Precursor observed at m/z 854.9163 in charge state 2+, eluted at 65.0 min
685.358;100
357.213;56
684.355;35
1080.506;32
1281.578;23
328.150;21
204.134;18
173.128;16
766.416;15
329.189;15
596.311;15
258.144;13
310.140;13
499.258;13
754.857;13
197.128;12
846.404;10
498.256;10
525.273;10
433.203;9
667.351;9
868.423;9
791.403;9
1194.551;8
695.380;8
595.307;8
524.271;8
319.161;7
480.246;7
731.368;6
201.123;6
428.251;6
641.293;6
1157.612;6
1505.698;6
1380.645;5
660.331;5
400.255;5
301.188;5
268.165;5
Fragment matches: y2+ +GK at 204.134; y3+ +D at 319.161; y4+ +N at 433.203; y6+ +NI at 660.331; y7+ +A at 731.368; y8+ +H at 868.423; y10+ +PD at 1080.506; y11+ +N at 1194.551; y12+ +S at 1281.578; y12++ at 641.293; y13+ +V at 1380.645; y15++ +GA at 754.857; b2+ +SI at 201.123; b3+ +G at 258.144; b5+ +AV at 428.251; b15+ at 1505.698; a2+ at 173.128; a5+ at 400.255; p-NH3++ at 846.404
Ranking: {"SIGAVSNPDHANINDGK": 0.99}
PTMs: none
Formula: C70H113N23O27
Precursor mass error: +0.2 ppm
Intensity explained: 35%
Cleavages seen: 12 of 16
Observed mass: 1707.818 Da

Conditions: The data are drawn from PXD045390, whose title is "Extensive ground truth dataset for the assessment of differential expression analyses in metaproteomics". Protease used: trypsin. Mass spectrometer: Orbitrap Exploris 480. Fragmentation method: HCD.